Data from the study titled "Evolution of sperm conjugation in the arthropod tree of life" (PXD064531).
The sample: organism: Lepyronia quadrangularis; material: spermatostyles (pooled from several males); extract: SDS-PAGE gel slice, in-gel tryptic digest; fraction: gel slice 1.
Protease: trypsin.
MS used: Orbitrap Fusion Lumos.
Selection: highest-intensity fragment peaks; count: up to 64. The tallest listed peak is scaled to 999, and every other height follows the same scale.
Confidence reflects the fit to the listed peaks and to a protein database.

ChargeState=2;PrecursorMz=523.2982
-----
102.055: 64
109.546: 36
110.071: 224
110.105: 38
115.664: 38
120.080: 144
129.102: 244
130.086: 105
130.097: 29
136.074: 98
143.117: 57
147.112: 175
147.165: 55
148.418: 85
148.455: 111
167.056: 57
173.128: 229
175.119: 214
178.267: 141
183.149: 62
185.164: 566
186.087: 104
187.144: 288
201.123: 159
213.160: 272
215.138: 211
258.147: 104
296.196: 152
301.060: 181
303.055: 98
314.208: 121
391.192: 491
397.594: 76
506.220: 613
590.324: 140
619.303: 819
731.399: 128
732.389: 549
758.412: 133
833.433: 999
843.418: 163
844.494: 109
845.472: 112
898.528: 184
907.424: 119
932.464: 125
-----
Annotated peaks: 102.06 -> immonium E, 175.12 -> y1, 185.16 -> a2, 187.14 -> internal-LT-CO, 213.16 -> b2, 215.14 -> internal-LT, 296.20 -> b3-H2O, 314.21 -> b3, 391.19 -> y3, 506.22 -> y4, 619.30 -> y5, 732.39 -> y6, 833.43 -> y7
Sequence: VLTLIN[Deamidated]SER (0.99)
Molecular formula: C45H80N12O16
Intensity explained: 58%
Backbone bonds with an ion: 6 of 8
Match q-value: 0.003
Residues whose order the peaks leave open: V1-L2, S7-E8